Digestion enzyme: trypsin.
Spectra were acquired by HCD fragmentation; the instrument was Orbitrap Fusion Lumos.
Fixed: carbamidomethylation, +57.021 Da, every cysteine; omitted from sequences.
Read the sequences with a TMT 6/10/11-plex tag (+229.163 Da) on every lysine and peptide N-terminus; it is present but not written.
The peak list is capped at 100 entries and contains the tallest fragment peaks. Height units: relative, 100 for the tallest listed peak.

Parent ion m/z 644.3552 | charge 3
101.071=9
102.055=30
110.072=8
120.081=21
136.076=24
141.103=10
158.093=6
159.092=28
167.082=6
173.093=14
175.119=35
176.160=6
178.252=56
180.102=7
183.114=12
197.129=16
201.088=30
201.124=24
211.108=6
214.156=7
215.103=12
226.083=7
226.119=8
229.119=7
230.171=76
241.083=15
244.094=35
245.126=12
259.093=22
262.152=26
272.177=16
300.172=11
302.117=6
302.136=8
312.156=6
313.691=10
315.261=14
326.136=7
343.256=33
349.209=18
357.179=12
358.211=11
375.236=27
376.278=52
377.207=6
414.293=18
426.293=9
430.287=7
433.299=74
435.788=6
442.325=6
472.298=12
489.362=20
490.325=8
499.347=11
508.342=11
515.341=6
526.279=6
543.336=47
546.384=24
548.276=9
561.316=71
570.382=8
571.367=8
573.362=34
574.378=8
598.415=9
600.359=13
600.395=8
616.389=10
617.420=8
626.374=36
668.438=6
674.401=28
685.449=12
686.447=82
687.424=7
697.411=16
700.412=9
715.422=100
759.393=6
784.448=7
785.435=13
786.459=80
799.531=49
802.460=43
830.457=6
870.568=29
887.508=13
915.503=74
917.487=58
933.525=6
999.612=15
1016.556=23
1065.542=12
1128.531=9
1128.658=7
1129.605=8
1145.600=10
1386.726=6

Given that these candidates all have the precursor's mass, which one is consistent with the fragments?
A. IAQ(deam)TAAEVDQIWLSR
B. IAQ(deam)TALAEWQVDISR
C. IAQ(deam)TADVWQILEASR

Answer: A (IAQ(deam)TAAEVDQIWLSR). Matches among the b and y ions: 17 for A, 8 for B and 8 for C.

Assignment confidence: confident, 99%
Annotated peaks: 715.42 b5, 786.46 b6, 230.17 tag ion, 915.50 b7, 561.32 y4, 917.49 y7, 543.34 b3, 802.46 y6, 626.37 b4-H2O, 244.09 internal-DQ, 175.12 y1, 343.26 b1, 201.09 internal-AQ(deam), 102.06 Imm-E, 674.40 y5, 159.09 Imm-W, 375.24 y3, 262.15 y2, 201.12 internal-LS, 1016.56 y8, 414.29 b2, 272.18 internal-IW-CO, 697.41 b5-H2O, 173.09 internal-TA, 315.26 a1, 785.44 y6-NH3, 887.51 a7, 215.10 internal-VD, 183.11 internal-LS-H2O, 245.13 y2-NH3, 357.18 internal-DQI, 300.17 internal-IW, 358.21 y3-NH3, 1145.60 y9, 101.07 Imm-Q, 302.14 internal-AQ(deam)T, 1129.61 b9, 784.45 y6-H2O, 229.12 internal-EV, 687.42 a5, 515.34 a3, 211.11 internal-EV-H2O, 158.09 y1-NH3, 759.39 y13 2+